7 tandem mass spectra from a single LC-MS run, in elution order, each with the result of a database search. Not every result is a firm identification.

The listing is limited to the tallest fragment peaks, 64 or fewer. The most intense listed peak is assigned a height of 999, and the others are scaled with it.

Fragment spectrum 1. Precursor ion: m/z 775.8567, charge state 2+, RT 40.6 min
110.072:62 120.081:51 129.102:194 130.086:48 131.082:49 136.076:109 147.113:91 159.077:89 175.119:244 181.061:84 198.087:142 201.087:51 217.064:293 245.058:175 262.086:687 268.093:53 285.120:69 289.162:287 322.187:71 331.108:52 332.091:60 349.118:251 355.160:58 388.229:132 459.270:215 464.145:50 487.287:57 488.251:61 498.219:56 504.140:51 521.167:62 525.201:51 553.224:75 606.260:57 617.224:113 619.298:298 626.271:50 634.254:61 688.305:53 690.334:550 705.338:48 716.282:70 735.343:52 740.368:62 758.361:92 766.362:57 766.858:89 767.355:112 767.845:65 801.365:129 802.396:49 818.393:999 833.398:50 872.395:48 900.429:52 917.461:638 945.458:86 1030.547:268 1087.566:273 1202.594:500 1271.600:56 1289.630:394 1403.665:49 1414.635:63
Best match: M[Oxidation]NSN[Deamidated]GLVQAC[Carbamidomethyl]AVNR [confident, 99%]
Chemical formula: C60H103N21O23S2
Precursor error: +0.7 ppm
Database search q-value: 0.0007
Source protein: Voltage dependent anion channel (VDAC, D8LG27)
Fragment matches:
y1	175.119
y2	289.162
y3	388.229
y4	459.270
y5	619.298
y6	690.334
y7	818.393
y8	917.461
y9	1030.547
y10	1087.566
y11	1202.594
y12	1289.630
y13	1403.665
b2	262.086
b3	349.118
b4	464.145
b5	521.167
b6	634.254
y7-NH3	801.365
y8-NH3	900.429
b2-CH4SO	198.087
b2-NH3	245.058
b3-CH4SO	285.120
b3-H2O	331.108
b3-NH3	332.091
b5-NH3	504.140
b6-NH3	617.224
parent-H2O^2+	766.858
parent-H2O^2+ isotope	767.355

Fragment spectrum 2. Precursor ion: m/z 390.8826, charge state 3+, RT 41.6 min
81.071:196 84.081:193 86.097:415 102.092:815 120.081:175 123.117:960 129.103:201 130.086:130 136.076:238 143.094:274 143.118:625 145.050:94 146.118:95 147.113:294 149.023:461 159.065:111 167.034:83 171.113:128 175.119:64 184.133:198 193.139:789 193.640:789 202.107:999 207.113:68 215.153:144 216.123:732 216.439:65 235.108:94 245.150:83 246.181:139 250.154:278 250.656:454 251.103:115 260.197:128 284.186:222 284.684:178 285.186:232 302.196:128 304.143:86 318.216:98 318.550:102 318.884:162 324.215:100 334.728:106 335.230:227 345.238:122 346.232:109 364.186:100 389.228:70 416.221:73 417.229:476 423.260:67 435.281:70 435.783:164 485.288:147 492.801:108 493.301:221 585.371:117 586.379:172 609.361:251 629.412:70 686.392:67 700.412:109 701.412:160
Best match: M[Oxidation]RIPYAYLK [tentative, 60%]
Fragment matches:
y1	147.113
y2	260.197
y3	423.260
b2	304.143
b3	417.229
y1-H2O	129.103
y1-NH3	130.086
imm(K-NH3)	84.081
imm(L/I)	86.097
imm(Y)	136.076

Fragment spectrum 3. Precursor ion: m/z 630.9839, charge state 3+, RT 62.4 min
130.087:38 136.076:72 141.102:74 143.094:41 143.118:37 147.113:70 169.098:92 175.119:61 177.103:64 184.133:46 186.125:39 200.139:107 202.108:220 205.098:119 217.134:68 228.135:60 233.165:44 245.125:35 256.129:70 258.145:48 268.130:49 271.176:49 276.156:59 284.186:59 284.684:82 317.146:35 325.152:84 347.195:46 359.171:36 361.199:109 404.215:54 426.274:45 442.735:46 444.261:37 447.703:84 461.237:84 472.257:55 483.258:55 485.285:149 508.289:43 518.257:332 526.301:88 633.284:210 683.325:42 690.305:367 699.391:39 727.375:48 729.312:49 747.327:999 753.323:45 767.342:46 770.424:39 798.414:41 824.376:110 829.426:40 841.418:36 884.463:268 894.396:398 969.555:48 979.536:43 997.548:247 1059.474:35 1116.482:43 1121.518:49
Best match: AKAPASPFGGLFGGN[Deamidated]GGGAEK [confident, 99%]
Chemical formula: C84H127N23O27
Precursor error: +1.4 ppm
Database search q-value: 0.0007
Source protein: Uncharacterized protein (Esi_0283_0013, D8LK88)
Fragment matches:
y1	147.113
y2	276.156
y3	347.195
y4	404.215
y5	461.237
y6	518.257
y7	633.284
y7^2+	317.146
y8	690.305
y9	747.327
y10	894.396
y10^2+	447.703
y13	1121.518
y15^2+	683.325
b2	200.139
b3	271.176
b6	526.301
b8	770.424
b10	884.463
b10^2+	442.735
b11	997.548
y1-NH3	130.087
y2-H2O	258.145
y9-H2O	729.312
b6-H2O	508.289
b11-H2O	979.536
a11	969.555
internal AP-CO	141.102
internal AP	169.098
internal FG-CO	177.103
internal FG	205.098
internal GGL	228.135
internal PAS	256.129
internal PFGG	359.171
internal PFGGL	472.257

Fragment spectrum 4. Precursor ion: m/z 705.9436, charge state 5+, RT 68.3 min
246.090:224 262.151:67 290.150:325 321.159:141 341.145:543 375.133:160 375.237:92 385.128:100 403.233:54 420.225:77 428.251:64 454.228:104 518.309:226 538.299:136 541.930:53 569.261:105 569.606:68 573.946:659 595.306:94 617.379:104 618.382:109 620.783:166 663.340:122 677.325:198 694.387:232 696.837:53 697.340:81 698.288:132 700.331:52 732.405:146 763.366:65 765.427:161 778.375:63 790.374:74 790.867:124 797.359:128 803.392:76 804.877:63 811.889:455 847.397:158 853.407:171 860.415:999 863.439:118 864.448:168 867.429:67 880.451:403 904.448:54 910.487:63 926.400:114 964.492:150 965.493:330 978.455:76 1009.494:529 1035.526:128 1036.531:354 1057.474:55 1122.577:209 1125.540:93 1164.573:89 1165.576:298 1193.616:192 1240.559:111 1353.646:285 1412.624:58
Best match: SHC[Carbamidomethyl]IAEVEKDAIPENLPPLTADFAEDKDVC[Propionamide]K [leaning, 75%]
Fragment matches:
y2	321.159
y3	420.225
y6	778.375
y8	978.455
y12	1412.624
y13^2+	763.366
y14^2+	811.889
y15^2+	860.415
y15^3+	573.946
y23^3+	867.429
b3	385.128
b6	698.288
b7	797.359
b8	926.400
b11	1240.559
b11^2+	620.783
b12	1353.646
b12^2+	677.325
b14^2+	790.374
b15^2+	847.397
internal PEN	341.145
internal KDAI	428.251
internal IPEN	454.228
internal PPLTAD	595.306

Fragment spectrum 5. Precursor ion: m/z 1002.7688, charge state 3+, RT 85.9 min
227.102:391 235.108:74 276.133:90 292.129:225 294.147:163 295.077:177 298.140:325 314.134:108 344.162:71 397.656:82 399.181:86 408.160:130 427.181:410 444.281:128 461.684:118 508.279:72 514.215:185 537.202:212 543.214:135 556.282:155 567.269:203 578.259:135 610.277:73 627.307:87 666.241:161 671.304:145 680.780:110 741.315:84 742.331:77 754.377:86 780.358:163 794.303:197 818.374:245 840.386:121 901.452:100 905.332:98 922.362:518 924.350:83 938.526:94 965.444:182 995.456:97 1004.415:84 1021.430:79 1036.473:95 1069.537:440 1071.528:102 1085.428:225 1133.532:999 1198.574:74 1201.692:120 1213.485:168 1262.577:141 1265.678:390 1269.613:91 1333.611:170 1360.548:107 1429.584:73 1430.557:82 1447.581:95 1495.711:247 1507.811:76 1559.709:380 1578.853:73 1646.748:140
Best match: M[Dioxidation]MLEEQQYQFSPEAEPAFFDYVM[Oxidation]K [leaning, 70%]; alternatively MM[Dioxidation]LEEQQYQFSPEAEPAFFDYVM[Oxidation]K [doubtful, 20%]
Source protein: CbbX (cbbX, D1J7C8)
Fragment matches, assuming the first:
y2	294.147
y4	556.282
y5	671.304
y6	818.374
y7	965.444
y8	1036.473
y9	1133.532
y9^2+	567.269
y10	1262.577
y11	1333.611
y13	1559.709
y13^2+	780.358
y14	1646.748
b2	295.077
b3	408.160
b4	537.202
b5	666.241
b6	794.303
b7	922.362
b8	1085.428
b9	1213.485
b10	1360.548
b11	1447.581
y6-CH4SO	754.377
y9-CH4SO	1069.537
y10-CH4SO	1198.574
y11-CH4SO	1269.613
y13-CH4SO	1495.711
b7-NH3	905.332
b11-H2O	1429.584
b11-NH3	1430.557
internal PE	227.102
internal FS	235.108
internal QF	276.133
internal QY	292.129
internal PEA	298.140
internal SPE	314.134
internal PEAE	427.181
internal PAFFD	578.259

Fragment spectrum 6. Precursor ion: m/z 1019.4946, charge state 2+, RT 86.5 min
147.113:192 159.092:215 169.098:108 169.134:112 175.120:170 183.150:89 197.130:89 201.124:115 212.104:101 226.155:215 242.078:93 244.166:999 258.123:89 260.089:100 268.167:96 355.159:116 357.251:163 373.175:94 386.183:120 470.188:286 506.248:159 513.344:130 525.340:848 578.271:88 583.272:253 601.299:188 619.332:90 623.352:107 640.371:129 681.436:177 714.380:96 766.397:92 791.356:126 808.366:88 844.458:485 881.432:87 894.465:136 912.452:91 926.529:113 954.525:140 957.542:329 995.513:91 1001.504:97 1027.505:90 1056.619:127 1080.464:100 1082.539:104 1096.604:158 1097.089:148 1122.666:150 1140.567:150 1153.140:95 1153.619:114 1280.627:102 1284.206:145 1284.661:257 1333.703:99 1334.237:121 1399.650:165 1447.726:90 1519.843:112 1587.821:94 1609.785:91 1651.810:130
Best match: WAQGFDM[Oxidation]EVIGFDPALPK picked at isotope +1 [confident, 99%]
Chemical formula: C95H137N21O27S
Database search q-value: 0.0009
Source protein: D-3-phosphoglycerate dehydrogenase (PGDH, D7FJJ0)
Fragment matches:
y1	147.113
y2	244.166
y3	357.251
y5	525.340
y6	640.371
y8	844.458
y9	957.542
y10	1056.619
y13	1447.726
y15	1651.810
b2	258.123
b3	386.183
y2-H2O	226.155
y16-H2O^2+	881.432
internal PA	169.098
imm(W)	159.092

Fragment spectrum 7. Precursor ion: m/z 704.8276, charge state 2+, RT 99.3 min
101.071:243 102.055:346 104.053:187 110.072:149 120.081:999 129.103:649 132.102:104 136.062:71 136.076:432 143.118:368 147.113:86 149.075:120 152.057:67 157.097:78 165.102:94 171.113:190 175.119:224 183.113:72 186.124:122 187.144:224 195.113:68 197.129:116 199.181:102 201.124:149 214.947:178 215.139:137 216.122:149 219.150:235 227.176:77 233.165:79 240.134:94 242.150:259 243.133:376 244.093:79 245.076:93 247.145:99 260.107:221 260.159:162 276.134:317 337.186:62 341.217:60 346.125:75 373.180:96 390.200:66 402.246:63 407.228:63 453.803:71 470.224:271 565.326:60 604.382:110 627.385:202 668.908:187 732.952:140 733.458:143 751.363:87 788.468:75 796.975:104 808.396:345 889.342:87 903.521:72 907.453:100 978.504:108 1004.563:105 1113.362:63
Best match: GIEDETDEIFQL [fairly confident, 85%]
Chemical formula: C61H93N13O25
Precursor error: +0.1 ppm
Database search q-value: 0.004
Source protein: ATP synthase gamma chain, chloroplastic (ATP, D8LBF0)
Fragment matches:
y1	132.102
y2	260.159
y3	407.228
b2	171.113
b8	889.342
y2-H2O	242.150
y2-NH3	243.133
y3-NH3	390.200
a2	143.118
internal DET	346.125
imm(Q)	101.071
imm(E)	102.055
imm(F)	120.081

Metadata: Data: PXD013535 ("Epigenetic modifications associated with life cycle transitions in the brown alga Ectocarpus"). Sample: Ectocarpus siliculosus. Sample conditions: strain: Ec32; material: histones from isolated nuclei; extract: acid-extracted histones, SDS-PAGE gel band, protease digest. Enzyme: trypsin. Which instrument and fragmentation? Q Exactive HF-X and HCD.